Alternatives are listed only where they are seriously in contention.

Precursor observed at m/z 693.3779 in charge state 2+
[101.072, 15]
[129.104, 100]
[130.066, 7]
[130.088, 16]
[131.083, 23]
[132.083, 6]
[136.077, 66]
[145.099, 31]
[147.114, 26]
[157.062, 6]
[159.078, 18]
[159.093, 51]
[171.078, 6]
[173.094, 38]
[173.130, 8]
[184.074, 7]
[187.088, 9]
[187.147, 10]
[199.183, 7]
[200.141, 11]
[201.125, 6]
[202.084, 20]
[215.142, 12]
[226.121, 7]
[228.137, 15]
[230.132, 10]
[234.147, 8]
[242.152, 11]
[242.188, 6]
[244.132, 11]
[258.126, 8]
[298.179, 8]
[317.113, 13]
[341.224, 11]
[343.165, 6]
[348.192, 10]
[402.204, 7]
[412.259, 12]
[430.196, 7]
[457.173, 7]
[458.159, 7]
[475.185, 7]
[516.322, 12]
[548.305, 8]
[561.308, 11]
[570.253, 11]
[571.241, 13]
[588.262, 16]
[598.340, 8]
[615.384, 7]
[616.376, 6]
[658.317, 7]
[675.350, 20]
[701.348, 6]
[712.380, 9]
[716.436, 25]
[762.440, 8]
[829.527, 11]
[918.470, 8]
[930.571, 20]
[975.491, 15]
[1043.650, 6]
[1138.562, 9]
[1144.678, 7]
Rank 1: unknown

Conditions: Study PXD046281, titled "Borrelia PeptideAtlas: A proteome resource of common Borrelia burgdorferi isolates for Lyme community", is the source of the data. organism=Borreliella burgdorferi. Experimental condition: strain: B31; time: stationary phase; method: Q Exactive.